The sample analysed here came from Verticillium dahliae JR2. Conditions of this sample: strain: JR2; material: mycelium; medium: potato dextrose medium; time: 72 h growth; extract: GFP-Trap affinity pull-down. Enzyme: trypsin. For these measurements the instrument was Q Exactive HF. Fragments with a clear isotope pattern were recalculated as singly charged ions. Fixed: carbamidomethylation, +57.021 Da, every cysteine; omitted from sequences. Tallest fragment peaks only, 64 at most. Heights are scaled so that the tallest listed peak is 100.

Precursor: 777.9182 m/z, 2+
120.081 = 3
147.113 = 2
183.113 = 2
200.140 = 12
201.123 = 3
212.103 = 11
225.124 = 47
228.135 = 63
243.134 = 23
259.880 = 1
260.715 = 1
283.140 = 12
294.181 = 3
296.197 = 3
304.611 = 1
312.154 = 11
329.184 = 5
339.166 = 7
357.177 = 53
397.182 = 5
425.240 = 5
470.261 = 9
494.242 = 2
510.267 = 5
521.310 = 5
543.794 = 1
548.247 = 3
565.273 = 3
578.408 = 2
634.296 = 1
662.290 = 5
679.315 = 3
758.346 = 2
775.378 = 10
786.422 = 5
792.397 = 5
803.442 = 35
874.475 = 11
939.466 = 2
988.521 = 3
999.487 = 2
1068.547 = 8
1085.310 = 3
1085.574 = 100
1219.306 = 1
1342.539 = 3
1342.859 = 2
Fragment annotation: 120.081 [Imm-F], 147.113 [y1], 200.140 [internal LN-CO], 212.103 [internal PN], 225.124 [b2-H2O], 228.135 [internal LN], 243.134 [b2], 283.140 [internal PNA], 294.181 [y2], 329.184 [a3], 339.166 [b3-H2O], 357.177 [b3], 397.182 [internal NAPN], 470.261 [b4], 510.267 [internal PNANL], 521.310 [y4], 565.273 [internal PNAPNA], 786.422 [y7-NH3], 803.442 [y7], 874.475 [y8], 988.521 [y9], 1068.547 [y10-NH3], 1085.574 [y10]
Candidate peptides:
  [+42.0106]-SLNIPNAPNANLFK - very strong
Mods: acetylation on the N-terminus
Chemical formula: C70H111N19O21
Error: +1.1 ppm
Matched intensity: 85%
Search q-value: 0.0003
Observed mass: 1553.822 Da
Order taken from the database: S1-L2, P8-A10, N11-L12